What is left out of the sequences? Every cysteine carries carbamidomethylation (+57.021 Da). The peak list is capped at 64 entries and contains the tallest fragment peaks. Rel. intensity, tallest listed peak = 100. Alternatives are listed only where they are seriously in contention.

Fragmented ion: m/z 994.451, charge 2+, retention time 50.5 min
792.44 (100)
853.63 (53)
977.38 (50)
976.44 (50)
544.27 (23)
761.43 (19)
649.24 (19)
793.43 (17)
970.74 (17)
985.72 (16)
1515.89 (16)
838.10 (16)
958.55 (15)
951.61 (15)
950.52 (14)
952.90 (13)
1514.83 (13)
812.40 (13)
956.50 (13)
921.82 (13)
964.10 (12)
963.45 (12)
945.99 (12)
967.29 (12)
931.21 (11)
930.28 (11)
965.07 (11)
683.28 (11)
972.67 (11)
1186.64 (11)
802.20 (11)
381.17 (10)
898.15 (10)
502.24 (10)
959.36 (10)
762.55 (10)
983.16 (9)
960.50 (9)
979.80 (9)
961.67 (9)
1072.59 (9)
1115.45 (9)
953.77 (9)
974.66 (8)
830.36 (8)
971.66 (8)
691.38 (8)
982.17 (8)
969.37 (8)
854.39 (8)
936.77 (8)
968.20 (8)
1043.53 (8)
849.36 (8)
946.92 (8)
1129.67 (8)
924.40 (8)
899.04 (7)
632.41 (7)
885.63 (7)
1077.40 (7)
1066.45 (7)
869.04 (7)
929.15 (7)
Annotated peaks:
* 632.41 = y5
* 761.43 = y6 +E
* 1072.59 = y9 +PTL
* 1129.67 = y10 +G
* 1186.64 = y11 +G
* 1514.83 = y14 +PAC
* 838.10 = y15^2 +C
* 802.20 = b8
* 502.24 = y4-NH3
* 958.55 = y8-NH3
* 985.72 = p-H2O^2
* 762.55 = y6+i
* 959.36 = y8-NH3+i
Candidate peptides:
* AGGQCPACGGPTLELESQR 0.99
Bond coverage: 7 of 18
Species: Homo sapiens
Residues the ladder does not order: A1-Q4, P6-C8, P11-L13, L15-R19

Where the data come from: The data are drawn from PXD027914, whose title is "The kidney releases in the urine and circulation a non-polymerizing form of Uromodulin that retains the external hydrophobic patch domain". Derived from Homo sapiens. The proteins underwent trypsin digestion. Tandem mass spectra were obtained by CID. MS2 resolution: low (0.5 m/z tolerance).